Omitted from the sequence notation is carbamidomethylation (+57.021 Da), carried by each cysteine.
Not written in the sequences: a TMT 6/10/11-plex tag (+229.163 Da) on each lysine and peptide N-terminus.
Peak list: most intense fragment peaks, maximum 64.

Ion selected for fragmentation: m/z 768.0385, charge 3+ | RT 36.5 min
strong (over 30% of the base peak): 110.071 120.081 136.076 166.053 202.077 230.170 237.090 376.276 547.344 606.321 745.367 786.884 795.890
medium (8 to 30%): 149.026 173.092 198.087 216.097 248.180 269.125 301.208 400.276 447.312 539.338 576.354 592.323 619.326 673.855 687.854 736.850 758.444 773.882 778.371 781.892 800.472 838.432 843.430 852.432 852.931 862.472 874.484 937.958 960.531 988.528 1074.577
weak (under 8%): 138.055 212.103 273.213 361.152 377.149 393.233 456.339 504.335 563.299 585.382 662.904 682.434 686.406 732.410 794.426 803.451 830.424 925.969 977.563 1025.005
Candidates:
* AVFPNTTNHYDTLFGGTAM[Oxidation] 0.99
Elemental formula: C100[13C]4H153N24[15N]O32S
Calculated monoisotopic mass: 2301.0939 Da
Share of listed intensity explained: 64%
Backbone bonds with an ion: 14 of 18
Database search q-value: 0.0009
Observed mass: 2301.094 Da
Termini: one end was not made by the enzyme
Peak assignments: y1 = 166.053; y2 = 237.090; b1 = 301.208; b2 = 400.276; b3 = 547.344; b5 = 758.444; b7 = 960.531; b8 = 1074.577; b9²⁺ = 606.321; b10²⁺ = 687.854; b11²⁺ = 745.367; b12²⁺ = 795.890; b13²⁺ = 852.432; b14²⁺ = 925.969; y2-CH4SO = 173.092; y4-H2O = 377.149; b11-NH3²⁺ = 736.850; b12-H2O²⁺ = 786.884; b13-H2O²⁺ = 843.430; b17-NH3²⁺ = 1025.005; a1 = 273.213; internal NT-H2O = 198.087; internal PN = 212.103; internal NT = 216.097; imm H = 110.071; imm F = 120.081; imm Y = 136.076; whole tag = 230.170; b13²⁺ 13C = 852.931

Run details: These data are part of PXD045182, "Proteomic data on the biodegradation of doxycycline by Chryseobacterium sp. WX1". Sample source (organism): Chryseobacterium sp. P567. The sample: strain: WX1; material: cells; time: 24 h; medium: doxycycline degradation medium. Protease for the digest: trypsin. MS/MS on Orbitrap Exploris 480, fragmentation by HCD.